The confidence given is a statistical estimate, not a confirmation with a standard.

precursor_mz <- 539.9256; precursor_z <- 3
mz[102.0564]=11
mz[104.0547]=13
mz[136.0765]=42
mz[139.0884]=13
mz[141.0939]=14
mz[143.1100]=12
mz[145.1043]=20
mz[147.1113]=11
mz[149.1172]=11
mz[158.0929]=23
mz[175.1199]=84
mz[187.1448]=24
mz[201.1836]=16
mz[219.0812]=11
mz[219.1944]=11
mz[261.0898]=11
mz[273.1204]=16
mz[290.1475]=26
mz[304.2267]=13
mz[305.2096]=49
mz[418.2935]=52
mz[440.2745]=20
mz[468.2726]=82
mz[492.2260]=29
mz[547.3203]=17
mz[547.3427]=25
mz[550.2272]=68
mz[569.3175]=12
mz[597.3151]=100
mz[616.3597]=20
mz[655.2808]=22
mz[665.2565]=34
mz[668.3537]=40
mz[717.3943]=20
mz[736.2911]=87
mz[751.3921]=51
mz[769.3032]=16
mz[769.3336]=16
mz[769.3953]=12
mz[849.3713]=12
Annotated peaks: {"immonium M": 104.0547, "immonium Y": 136.0765, "y1-NH3": 158.0929, "y1": 175.1199, "internal-ME": 261.0898, "y2-NH3": 273.1204, "y2": 290.1475, "whole tag": 305.2096, "a1": 440.2745, "b1": 468.2726, "y4": 550.2272, "a2": 569.3175, "b2": 597.3151, "y5": 665.2565, "b3": 668.3537, "y6": 736.2911, "b4-H2O": 751.3921, "b4": 769.3953, "y7": 849.3713}
Rank 1: (itraq8)-YEATIADMEDR - very strong
Molecular formula: C61[13C]7H108N17[15N]O25S; Calculated monoisotopic mass: 1616.7659 Da; Precursor error: -6.7 ppm; Share of listed intensity explained: 67%; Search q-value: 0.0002; Source protein: Myosin heavy chain 14 (MYH14, A0ABI8A7B1); Residues: 1000-1010; Neutral mass: 1616.755 Da; Order taken from the database: M8-E9

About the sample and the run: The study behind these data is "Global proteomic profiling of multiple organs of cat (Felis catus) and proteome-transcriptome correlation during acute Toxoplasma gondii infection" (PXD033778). Sampled organism(s): Felis catus. Experimental condition: time: 7 days post-infection. Proteolysis: trypsin. MS instrument: TripleTOF 5600.